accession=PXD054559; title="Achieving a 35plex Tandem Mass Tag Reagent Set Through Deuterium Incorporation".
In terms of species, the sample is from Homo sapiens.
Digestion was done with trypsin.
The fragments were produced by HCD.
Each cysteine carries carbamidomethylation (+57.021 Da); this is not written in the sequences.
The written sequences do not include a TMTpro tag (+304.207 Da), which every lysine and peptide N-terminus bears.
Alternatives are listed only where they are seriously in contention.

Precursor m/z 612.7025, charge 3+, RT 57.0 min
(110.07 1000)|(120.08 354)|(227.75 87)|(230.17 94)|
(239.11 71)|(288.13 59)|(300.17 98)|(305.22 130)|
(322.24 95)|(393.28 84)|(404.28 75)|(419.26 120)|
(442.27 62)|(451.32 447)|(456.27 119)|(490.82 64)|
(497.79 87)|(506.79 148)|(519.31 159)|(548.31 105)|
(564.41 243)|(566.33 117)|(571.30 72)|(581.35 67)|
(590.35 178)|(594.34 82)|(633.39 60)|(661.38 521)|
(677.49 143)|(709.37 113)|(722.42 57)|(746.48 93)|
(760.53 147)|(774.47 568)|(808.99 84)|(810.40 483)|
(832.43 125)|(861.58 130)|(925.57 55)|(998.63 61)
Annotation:
* 451.32 = y1
* 564.41 = y2
* 677.49 = y3
* 925.57 = y5
* 404.28 = b1
* 519.31 = b2
* 590.35 = b3
* 661.38 = b4
* 774.47 = b5
* 456.27 = b6^2+
* 506.79 = b7^2+
* 760.53 = y4-CH4SO
* 861.58 = y5-CH4SO
* 998.63 = y6-CH4SO
* 497.79 = b7-H2O^2+
* 571.30 = b8-H2O^2+
* 633.39 = a4
* 746.48 = a5
* 239.11 = int. HT
* 110.07 = imm. H
* 305.22 = cleaved tag
Peptide: VDAALHTM[Oxidation]LLK
Match confidence: confident, 99%
Modified residues: oxidation on M8; Precursor mass error: +1.1 ppm; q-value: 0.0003; Protein match: N-alpha-acetyltransferase 35, NatC auxiliary subunit (NAA35, Q5VZE5); Protein positions: 467-477; Organism: Homo sapiens